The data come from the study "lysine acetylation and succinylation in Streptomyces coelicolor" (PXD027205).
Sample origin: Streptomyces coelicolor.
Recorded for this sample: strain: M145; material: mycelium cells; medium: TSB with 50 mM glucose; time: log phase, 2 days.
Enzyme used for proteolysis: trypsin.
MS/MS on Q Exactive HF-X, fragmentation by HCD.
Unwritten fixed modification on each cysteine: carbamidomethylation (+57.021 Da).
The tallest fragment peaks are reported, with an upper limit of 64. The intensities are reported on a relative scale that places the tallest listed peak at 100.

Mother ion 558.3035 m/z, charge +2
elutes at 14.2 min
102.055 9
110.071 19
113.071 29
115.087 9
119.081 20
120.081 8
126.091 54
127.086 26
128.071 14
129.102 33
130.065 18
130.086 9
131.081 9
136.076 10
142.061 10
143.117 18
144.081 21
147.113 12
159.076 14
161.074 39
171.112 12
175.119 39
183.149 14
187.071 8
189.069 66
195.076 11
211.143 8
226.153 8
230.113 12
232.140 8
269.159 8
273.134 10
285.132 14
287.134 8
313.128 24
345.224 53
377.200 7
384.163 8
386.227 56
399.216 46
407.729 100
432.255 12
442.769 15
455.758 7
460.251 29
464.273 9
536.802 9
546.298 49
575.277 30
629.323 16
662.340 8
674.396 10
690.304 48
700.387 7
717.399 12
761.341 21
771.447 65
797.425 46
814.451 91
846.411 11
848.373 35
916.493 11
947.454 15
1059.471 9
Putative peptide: GMLPK(+43.01)NSLGR
Assignment confidence: very likely, 90%
Modified residues: carbamylation on K5
Mass error: +0.7 ppm
Explained intensity: 39%
Bonds covered: 8 of 9
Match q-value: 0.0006
Protein match: Large ribosomal subunit protein uL13 (rplM, Q53874)
Residues: 107-116
Organism: Streptomyces coelicolor
Measured neutral mass: 1114.592 Da
Order taken from the database: G1-M2
Peak annotations: y7 2+ at 407.73, y7 at 814.45, b2 at 189.07, y3 at 345.22, y5 at 546.30, y7-NH3 at 797.43, y7-NH3 2+ at 399.22, y1 at 175.12, a2 at 161.07, y4 at 432.26, y6 at 717.40, y8 2+ at 464.27, y2 at 232.14, y8-NH3 2+ at 455.76